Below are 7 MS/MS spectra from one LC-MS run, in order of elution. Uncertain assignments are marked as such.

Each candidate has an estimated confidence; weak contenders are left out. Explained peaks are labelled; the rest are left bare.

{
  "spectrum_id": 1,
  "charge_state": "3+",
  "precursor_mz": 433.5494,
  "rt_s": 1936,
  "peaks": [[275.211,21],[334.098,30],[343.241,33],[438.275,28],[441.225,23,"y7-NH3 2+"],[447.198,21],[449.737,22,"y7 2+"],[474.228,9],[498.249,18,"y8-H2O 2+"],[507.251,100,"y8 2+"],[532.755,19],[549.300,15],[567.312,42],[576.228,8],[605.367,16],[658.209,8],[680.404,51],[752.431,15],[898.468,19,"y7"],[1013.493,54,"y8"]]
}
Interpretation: EVGDDAMHRLR, probability 45%

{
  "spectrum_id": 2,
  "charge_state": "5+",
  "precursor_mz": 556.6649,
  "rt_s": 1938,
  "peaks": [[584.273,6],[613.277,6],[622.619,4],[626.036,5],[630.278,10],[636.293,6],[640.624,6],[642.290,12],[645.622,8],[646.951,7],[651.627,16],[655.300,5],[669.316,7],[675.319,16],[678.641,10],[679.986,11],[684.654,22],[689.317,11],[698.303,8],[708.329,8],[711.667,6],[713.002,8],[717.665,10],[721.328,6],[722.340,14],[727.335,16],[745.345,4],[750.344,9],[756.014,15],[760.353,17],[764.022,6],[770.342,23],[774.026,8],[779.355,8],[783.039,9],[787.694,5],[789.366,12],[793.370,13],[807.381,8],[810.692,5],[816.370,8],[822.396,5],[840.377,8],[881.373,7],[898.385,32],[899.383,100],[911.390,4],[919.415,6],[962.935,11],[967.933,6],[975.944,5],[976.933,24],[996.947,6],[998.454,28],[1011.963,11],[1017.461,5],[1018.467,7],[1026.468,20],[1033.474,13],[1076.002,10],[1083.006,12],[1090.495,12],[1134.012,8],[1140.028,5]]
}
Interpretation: unassigned

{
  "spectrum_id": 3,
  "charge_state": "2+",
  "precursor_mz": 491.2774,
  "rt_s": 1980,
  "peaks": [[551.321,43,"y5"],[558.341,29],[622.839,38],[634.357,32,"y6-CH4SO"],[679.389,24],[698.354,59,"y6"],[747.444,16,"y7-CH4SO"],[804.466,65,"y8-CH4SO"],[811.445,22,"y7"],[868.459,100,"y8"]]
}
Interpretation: LGLM(ox)SGFIK, probability 95%
Residues the ladder does not order: S5-K9

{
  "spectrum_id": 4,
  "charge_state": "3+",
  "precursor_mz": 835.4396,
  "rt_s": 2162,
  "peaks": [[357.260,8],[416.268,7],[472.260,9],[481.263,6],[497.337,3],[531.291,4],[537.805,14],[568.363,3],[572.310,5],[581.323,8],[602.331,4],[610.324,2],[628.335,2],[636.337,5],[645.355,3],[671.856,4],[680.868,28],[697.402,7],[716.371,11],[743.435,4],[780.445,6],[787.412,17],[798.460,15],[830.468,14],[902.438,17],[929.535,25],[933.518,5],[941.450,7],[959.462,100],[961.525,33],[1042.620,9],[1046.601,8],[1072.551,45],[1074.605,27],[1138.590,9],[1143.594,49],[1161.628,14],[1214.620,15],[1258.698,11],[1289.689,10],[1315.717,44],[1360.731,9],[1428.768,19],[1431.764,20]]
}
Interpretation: none found

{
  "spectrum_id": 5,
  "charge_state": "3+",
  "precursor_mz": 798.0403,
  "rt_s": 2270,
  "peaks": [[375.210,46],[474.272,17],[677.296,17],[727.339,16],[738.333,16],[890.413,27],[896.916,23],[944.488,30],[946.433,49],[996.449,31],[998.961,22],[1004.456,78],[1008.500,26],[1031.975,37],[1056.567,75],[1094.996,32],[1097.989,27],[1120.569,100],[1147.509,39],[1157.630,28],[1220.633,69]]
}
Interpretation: no reliable match

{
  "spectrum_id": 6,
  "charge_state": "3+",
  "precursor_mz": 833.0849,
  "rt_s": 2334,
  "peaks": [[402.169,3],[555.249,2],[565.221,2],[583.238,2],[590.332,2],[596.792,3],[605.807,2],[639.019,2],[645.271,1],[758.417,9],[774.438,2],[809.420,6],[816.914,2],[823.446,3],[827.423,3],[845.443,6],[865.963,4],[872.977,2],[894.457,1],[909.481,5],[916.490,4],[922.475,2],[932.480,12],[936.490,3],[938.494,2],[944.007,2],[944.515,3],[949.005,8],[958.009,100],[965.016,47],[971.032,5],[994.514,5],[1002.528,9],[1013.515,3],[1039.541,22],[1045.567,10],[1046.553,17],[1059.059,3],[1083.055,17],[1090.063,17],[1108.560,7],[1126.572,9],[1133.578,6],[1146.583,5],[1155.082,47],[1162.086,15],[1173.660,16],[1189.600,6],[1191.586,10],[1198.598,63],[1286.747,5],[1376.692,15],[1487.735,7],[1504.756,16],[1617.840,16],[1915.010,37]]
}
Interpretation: unknown
Some peaks fit a peptide that may have been co-isolated: IITHPNFNGNTLDNDIM(ox)LIKLSSPATLNSR (4+, m/z 832.19): y7 758.417, b7 823.446, y8 845.443, y9 932.480, b9 994.514, y10 1045.567, b10 1108.560, y11 1173.660, y12 1286.747

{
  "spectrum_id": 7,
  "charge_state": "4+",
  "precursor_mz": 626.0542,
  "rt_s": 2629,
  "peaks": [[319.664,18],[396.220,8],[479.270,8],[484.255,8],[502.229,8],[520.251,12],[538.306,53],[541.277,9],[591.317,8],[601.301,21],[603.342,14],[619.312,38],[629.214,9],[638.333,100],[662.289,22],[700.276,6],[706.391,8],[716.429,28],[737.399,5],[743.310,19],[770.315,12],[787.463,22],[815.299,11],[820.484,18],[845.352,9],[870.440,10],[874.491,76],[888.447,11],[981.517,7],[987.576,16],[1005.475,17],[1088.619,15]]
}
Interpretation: unidentified
Some peaks fit a peptide that may have been co-isolated: QLDYVPATISALEEVVK (3+, m/z 625.68): b5 619.312, y8 874.491, b8 888.447, y9 987.576, y10 1088.619

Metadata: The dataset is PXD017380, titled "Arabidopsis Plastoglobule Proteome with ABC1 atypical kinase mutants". Sample species: Arabidopsis thaliana. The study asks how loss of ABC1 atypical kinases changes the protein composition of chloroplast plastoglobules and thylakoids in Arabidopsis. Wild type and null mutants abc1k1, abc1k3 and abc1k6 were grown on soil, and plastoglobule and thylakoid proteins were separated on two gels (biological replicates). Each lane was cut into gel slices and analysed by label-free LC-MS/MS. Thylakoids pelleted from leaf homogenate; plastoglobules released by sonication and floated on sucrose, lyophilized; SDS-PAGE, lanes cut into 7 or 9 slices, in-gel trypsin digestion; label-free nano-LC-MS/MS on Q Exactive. Conditions of this sample: strain: Col-0; time: 2.5 weeks growth; medium: soil, 16 hour photoperiod. Digestion of the proteins employed trypsin. Spectra were acquired on Q Exactive.